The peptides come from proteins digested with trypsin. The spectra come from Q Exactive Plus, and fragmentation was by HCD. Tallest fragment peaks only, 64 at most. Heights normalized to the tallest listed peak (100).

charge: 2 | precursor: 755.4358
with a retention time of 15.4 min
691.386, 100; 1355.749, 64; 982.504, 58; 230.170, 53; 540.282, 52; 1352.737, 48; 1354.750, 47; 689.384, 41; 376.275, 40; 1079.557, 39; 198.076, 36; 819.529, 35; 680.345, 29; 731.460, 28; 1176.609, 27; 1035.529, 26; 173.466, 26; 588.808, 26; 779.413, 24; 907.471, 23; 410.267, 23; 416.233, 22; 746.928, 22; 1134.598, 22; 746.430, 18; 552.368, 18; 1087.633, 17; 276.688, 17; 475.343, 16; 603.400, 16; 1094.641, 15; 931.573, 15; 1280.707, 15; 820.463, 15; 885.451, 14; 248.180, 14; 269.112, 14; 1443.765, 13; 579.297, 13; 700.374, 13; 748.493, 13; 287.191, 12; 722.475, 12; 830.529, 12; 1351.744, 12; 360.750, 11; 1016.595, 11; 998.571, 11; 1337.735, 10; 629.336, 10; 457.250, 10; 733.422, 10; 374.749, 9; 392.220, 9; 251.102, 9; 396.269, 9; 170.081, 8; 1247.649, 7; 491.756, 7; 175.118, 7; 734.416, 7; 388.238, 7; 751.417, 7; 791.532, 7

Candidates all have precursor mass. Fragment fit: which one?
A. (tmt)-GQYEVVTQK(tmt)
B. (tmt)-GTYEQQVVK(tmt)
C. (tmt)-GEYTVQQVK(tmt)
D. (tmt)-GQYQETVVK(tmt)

Option C.

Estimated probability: 99%
Annotated peaks:
376.275  y1
475.343  y2
603.400  y3
731.460  y4
830.529  y5
931.573  y6
1094.641  y7
287.191  b1
416.233  b2
579.297  b3
680.345  b4
779.413  b5
907.471  b6
1035.529  b7
1134.598  b8
388.238  a2
751.417  a5
746.430  precursor-H2O 2+
746.928  precursor-NH3 2+
230.170  intact tag